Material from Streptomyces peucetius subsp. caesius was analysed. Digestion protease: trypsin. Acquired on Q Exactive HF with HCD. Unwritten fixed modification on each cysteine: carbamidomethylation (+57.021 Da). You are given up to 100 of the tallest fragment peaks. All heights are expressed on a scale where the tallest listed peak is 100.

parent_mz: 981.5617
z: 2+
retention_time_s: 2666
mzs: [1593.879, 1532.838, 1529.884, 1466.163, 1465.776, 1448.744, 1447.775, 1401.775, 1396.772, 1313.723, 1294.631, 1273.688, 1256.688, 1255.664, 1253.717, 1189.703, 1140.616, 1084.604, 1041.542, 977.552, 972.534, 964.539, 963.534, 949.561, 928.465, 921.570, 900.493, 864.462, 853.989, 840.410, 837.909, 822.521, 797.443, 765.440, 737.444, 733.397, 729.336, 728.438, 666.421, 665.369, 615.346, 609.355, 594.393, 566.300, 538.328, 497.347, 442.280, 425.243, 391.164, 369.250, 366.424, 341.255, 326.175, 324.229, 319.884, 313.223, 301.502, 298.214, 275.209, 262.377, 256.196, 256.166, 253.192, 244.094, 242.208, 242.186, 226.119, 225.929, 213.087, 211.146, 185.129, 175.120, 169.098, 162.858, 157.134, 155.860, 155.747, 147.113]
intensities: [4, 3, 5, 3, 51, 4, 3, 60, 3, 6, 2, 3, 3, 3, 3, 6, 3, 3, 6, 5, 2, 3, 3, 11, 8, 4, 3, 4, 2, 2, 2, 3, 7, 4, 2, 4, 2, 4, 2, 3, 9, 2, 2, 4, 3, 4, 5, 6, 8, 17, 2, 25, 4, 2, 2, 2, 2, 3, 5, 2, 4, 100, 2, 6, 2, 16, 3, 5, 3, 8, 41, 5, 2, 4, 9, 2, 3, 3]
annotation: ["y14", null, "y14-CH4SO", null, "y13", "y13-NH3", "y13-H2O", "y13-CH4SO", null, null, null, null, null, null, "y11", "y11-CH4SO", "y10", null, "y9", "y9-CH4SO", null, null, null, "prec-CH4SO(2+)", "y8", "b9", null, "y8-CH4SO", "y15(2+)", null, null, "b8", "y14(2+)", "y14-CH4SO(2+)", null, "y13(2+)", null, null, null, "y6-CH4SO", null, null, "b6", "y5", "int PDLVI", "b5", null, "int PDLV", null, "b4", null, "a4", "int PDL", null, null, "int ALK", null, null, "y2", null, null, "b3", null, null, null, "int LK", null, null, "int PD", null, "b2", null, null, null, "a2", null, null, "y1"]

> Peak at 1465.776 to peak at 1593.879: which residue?
The step is 128.103; lysine (K) has residue mass 128.095 and matches it.

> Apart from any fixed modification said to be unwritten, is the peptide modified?
Yes, this peptide has oxidation on M16.

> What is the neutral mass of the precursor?
A neutral mass of 1961.109 Da follows from (m/z − 1.00728) × 2.

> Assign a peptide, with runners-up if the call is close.
IAALKPDLVIAQYSGM[Oxidation]KK, very strong

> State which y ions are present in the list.
y1, y2, y5, y8, y9, y10, y11, y13, y14 and y15.

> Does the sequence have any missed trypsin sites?
n = 1; after K17.

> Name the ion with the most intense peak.
m/z 256.166 is identified as b3, representing the first 3 residues (IAA), charge 1+.